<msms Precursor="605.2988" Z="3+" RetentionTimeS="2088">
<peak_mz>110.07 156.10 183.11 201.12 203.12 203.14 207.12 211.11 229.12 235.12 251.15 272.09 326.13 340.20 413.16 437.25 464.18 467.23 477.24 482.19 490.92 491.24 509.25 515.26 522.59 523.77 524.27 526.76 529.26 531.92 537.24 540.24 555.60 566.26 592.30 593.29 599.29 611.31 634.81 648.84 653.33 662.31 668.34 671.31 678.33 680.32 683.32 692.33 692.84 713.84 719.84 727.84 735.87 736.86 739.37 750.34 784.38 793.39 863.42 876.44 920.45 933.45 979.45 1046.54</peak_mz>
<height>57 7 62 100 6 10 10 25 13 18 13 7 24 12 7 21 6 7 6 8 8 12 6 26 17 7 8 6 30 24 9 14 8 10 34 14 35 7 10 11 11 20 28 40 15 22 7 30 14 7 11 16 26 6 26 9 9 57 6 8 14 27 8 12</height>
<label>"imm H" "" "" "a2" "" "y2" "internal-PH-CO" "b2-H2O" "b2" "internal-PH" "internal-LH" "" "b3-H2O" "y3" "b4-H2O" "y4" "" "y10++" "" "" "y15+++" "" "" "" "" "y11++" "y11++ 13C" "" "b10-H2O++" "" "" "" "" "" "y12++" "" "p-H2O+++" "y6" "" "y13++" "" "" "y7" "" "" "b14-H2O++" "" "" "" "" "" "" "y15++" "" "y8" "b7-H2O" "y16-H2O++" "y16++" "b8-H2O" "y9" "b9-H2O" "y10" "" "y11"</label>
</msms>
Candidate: EVN[Deamidated]SSLHLGHAGSSPHAL 99%
Mods: deamidation on N3
Calculated mass: 1812.8755 Da
Bonds covered: 13 of 17
Organism: Homo sapiens
Precursor neutral mass: 1812.875 Da
Residues whose order the peaks leave open: E1-V2, A17-L18

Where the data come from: This sample is of Homo sapiens origin. The fragments were produced by HCD.